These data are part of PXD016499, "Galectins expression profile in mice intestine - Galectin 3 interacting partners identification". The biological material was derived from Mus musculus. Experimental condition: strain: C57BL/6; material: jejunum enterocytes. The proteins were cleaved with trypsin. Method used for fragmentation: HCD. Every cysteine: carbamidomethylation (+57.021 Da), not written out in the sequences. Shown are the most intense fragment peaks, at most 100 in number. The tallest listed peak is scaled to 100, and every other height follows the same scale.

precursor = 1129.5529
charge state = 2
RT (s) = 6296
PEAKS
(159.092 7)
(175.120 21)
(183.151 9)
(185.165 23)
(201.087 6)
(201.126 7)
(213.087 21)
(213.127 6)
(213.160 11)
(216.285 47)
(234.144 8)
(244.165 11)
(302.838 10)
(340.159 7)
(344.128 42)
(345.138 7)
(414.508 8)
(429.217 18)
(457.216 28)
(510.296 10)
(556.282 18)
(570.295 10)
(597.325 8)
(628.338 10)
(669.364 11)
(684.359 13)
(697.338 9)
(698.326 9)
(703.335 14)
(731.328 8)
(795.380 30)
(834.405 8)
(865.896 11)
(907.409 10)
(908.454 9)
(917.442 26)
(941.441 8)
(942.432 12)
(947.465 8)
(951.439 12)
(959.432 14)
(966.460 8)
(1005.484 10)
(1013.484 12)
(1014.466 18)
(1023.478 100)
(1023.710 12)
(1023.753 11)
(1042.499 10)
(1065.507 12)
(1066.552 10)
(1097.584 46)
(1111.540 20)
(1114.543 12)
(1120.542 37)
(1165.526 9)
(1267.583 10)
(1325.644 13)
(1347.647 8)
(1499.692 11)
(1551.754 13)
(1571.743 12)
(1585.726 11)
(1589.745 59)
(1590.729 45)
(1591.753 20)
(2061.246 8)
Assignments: 185.165 [a2], 213.160 [b2], 234.144 [y2], 344.128 [internal PDM], 457.216 [internal PDMI], 510.296 [y4], 556.282 [b5], 597.325 [y5], 669.364 [b6], 684.359 [y6], 795.380 [y14++], 917.442 [y16++], 1014.466 [y18-H2O++], 1023.478 [y18++], 1120.542 [precursor-H2O++], 1165.526 [y10], 1347.647 [b12], 1571.743 [y14-H2O], 1589.745 [y14]
Top candidate: LVPDMIPEVVSEQVSSYLSK plus a potassium ion in place of a proton (+37.956 Da), site not determined
Reliability: high, 90%
Protein: Cytosolic non-specific dipeptidase (Cndp2, Q9D1A2)
Residues: 344-363
Protein's organism: Mus musculus